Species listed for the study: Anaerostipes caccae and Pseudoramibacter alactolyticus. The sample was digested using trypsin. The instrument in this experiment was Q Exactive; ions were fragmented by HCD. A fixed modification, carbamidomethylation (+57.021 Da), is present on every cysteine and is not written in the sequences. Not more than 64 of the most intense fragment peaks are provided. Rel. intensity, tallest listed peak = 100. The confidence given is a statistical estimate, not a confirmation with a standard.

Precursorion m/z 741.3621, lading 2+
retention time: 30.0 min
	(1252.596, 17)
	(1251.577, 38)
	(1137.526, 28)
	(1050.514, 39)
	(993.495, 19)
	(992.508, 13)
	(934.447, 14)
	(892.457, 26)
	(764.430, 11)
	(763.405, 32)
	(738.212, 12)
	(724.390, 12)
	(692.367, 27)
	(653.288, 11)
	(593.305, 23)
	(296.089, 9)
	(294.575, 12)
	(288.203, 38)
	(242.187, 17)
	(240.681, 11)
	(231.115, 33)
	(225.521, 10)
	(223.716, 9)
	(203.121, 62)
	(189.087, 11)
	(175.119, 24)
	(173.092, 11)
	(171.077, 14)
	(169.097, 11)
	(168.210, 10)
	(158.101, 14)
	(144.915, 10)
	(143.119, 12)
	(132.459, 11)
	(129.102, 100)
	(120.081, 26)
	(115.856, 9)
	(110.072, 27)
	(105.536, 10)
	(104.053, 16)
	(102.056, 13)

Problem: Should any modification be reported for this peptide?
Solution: None to report.

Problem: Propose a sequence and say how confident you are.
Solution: {"MVNSGTEAVMSSIR": "99%"}

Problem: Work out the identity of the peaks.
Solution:
mz,ion
102.06,imm. E
104.05,imm. M
175.12,y1
203.12,a2
231.12,b2
288.20,y2
593.31,y5
692.37,y6
763.41,y7
892.46,y8
993.50,y9
1050.51,y10
1137.53,y11
1251.58,y12

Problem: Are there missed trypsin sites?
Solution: No missed sites.

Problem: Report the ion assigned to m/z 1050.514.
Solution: m/z 1050.514: y10, the last 10 residues (GTEAVMSSIR), charge 1+.

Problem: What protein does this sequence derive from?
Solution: Glutamate-1-semialdehyde 2,1-aminomutase (hemL, B0MDD5, Anaerostipes caccae), residues 112 to 125.